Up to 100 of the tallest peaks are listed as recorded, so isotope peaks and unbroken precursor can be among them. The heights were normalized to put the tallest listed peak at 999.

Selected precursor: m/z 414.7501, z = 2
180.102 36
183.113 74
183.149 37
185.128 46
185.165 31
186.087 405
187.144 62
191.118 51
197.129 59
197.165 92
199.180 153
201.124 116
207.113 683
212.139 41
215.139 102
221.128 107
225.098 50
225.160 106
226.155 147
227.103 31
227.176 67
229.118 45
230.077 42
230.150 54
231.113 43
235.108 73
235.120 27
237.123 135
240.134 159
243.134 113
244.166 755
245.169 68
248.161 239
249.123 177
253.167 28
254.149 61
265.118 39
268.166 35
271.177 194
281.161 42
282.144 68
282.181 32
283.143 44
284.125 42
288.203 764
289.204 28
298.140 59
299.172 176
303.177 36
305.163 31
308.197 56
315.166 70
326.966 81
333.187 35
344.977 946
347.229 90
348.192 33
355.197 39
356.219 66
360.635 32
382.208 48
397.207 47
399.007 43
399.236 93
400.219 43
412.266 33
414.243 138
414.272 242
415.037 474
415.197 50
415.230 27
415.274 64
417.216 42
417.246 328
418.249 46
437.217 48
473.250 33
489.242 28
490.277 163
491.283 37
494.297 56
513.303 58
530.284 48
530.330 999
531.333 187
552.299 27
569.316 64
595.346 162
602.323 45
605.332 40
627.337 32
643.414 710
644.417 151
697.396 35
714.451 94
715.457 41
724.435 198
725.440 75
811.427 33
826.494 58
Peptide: NAIIEIR, probability 99%
Modified residues: none; Backbone bonds with an ion: 5 of 6; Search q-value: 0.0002; Protein match: Peptide chain release factor 1 (prfA, Q8KG45); Organism: Chlorobaculum tepidum; Neutral mass: 827.486 Da
Peak labels:
b2+ 186.087
a3+ 271.177
b3-H2O+ 281.161
b3-NH3+ 282.144
y2+ 288.203
y2+ M+1 289.204
b3+ 299.172
internal-IIE 356.219
y3-H2O+ 399.236
y3-NH3+ 400.219
y3+ 417.246
y3+ M+1 418.249
y4-NH3+ 513.303
y4+ 530.330
y4+ M+1 531.333
y5+ 643.414
y5+ M+1 644.417
y6+ 714.451
y6+ M+1 715.457

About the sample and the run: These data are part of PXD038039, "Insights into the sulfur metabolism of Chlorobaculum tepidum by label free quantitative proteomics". The sample under study is from Chlorobaculum tepidum TLS. Experimental condition: material: whole cell lysate; time: 40 hours post incubation. The sample was digested using trypsin. Dissociation method: HCD.